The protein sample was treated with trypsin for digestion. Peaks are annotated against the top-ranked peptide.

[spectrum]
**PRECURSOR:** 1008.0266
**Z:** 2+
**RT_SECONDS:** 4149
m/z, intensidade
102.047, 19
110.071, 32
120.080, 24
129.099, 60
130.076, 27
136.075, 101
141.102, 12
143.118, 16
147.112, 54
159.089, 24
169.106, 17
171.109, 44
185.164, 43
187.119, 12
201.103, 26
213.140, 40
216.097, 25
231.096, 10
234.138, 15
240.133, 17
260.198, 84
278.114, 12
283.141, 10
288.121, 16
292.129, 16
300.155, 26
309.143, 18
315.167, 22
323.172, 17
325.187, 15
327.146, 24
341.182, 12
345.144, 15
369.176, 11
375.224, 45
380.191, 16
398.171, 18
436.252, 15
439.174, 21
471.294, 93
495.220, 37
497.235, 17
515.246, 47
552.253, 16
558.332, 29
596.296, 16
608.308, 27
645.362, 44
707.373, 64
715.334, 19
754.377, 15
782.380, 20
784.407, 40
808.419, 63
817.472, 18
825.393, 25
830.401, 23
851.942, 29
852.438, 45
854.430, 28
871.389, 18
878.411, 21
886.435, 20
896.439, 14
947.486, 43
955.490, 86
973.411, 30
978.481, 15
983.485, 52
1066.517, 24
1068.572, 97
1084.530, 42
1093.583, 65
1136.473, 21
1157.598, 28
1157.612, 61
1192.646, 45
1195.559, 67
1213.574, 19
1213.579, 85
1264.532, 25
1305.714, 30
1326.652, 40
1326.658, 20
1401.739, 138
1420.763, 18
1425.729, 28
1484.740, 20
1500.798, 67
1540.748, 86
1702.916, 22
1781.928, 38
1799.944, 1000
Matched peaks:
y1 +K: 147.112
y2 +L: 260.198
y4 +PN: 471.294
y5 +S: 558.332
y6 +S: 645.362
y7 +Y: 808.419
y8 +F: 955.490
y9 +L: 1068.572
y12 +FSV: 1401.739
y13 +V: 1500.798
b3 +VAE: 300.155
b5 +SQ: 515.246
b9: 947.486
b4-H2O: 369.176
b5-H2O: 497.235
b6-H2O: 596.296
b8-H2O: 830.401
a2: 143.118
internal AES: 288.121
internal SQV: 315.167
internal PNL: 325.187
internal ESQ: 345.144
internal FYS: 398.171
imm(F): 120.080
imm(Y): 136.075
Interpretation: VAESQVFSVLFYSSPNLK [firm]
Modified residues: none
Theoretical neutral mass: 2014.0411 Da
Explained intensity: 28%
Cleavages seen: 11 of 17
Termini: one end was not made by the enzyme
Stretches of unproven order: V1-E3, S4-Q5, F7-V9, P15-N16